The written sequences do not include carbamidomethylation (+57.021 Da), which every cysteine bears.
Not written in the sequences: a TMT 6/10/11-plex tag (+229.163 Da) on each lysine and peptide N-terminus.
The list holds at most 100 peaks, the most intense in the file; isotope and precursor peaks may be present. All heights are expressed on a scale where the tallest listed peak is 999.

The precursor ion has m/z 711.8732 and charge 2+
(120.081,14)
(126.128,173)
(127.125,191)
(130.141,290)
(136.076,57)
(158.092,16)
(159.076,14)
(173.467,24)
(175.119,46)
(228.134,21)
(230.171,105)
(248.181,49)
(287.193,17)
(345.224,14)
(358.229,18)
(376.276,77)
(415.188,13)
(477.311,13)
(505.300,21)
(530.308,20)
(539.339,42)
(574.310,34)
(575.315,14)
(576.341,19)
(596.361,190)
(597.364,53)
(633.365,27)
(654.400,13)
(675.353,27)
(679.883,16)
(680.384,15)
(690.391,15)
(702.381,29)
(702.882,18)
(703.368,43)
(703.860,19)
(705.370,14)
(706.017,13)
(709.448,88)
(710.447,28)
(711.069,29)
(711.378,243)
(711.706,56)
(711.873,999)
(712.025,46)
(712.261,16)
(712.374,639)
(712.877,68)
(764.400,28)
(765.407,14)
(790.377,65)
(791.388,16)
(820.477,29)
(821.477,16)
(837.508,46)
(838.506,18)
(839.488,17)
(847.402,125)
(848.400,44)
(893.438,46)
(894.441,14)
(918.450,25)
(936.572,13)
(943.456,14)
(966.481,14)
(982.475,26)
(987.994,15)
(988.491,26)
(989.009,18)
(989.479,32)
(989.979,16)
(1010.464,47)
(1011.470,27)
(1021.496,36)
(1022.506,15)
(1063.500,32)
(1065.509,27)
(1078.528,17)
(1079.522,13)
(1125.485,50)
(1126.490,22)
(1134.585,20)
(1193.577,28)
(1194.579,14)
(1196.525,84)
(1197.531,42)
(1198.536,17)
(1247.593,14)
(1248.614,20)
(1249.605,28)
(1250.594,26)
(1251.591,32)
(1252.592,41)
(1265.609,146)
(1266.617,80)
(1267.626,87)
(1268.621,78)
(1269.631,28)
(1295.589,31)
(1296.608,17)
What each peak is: 120.081 is imm. F, 126.128 is reporter ion, 127.125 is reporter ion, 130.141 is reporter ion, 158.092 is y1-NH3, 175.119 is y1, 230.171 is whole tag, 287.193 is b1, 358.229 is b2, 477.311 is a3, 505.300 is b3, 530.308 is y4, 576.341 is b4, 633.365 is b5, 703.368 is p-NH3 2+, 711.873 is p 2+, 712.374 is p 2+ 13C, 712.877 is p 2+ 13C2, 764.400 is b6, 765.407 is b6 13C, 790.377 is y6, 847.402 is y7, 848.400 is y7 13C, 893.438 is b7, 894.441 is b7 13C, 918.450 is y8, 1021.496 is b8, 1022.506 is b8 13C, 1065.509 is y9, 1134.585 is b9, 1248.614 is b10
Candidate: GAFAGMEQLNR
Reliability: 99%
Molecular formula: C58[13C]4H100N17[15N]O18S
Error: +2.1 ppm
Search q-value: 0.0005
Source protein: Uncharacterized protein (CHLRE_17g744147v5, A0A2K3CS00)
Species: Chlamydomonas reinhardtii
Precursor neutral mass: 1421.732 Da

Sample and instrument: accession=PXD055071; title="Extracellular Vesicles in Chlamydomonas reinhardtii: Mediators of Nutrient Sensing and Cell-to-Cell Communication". The sample comes from Chlamydomonas reinhardtii. Experimental condition: material: extracellular vesicles from culture medium. The digesting enzyme was trypsin. MS2 spectra: HCD, acquired on Orbitrap Fusion.